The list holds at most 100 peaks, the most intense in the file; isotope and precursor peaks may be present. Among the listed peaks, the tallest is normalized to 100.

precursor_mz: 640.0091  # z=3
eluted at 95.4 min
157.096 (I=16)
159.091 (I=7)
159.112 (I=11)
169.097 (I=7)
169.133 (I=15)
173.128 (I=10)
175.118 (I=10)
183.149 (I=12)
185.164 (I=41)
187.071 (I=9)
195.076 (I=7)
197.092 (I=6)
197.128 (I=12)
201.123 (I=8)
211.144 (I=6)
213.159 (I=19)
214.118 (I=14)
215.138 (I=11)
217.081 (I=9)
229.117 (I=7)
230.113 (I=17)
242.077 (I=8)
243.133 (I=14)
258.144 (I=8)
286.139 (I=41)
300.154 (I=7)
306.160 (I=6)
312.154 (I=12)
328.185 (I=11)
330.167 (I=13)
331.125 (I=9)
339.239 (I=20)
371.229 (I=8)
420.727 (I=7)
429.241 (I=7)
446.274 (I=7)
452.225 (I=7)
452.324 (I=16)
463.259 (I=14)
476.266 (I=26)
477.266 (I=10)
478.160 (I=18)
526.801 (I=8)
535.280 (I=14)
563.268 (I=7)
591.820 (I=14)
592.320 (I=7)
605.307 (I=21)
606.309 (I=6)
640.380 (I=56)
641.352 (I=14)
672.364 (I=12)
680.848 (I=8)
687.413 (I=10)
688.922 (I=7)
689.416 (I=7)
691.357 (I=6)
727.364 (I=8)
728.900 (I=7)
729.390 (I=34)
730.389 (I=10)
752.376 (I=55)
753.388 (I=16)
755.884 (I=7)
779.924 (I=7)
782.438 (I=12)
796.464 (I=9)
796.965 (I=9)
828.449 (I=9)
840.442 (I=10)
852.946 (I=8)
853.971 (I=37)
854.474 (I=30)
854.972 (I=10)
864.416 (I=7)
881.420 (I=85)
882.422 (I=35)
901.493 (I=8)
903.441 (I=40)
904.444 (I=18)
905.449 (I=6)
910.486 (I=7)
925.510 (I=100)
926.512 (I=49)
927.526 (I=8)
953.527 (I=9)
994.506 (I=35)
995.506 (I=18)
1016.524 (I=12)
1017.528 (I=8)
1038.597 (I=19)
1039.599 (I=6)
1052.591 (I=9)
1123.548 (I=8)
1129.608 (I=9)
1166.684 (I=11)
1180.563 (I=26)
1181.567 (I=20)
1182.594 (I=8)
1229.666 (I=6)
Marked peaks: [(197.092, "b2-NH3"), (214.118, "b2"), (258.144, "y2-H2O"), (452.225, "y8++"), (563.268, "y5"), (691.357, "y6"), (728.900, "y13++"), (852.946, "y15++"), (903.441, "y8"), (904.444, "y8 13C"), (905.449, "y8 13C2"), (1016.524, "y9"), (1017.528, "y9 13C"), (1129.608, "y10")]
Sequence: VNFTVEVLLPDKASEEK
Probability: 0.90
Modifications: none | Error: -2.1 ppm | Share of listed intensity explained: 10% | Bonds covered: 7 of 16 | From protein: SEC14-like protein 2 (SEC14L2, O76054) | Residues: 377-393 | Order not fixed by the main ion series: V1-N2, F3-T4, V5-V7, P10-D11, A13-K17
Further peaks fit a co-eluting peptide: VLDSGAPIKIPVGPETLGR (3+), giving y1 175.118, b2 213.159, b3 328.185, y4 446.274, y6 672.364, y7 729.390, y9 925.510, y10 1038.597, y11 1166.684

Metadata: The sample comes from Homo sapiens. Experimental condition: material: retinal pigment epithelium, organelle-enriched fraction; clinical group: early AMD (Minnesota Grading System stage 2). Peptides were generated by digestion with trypsin. Data acquired on Orbitrap Fusion Lumos.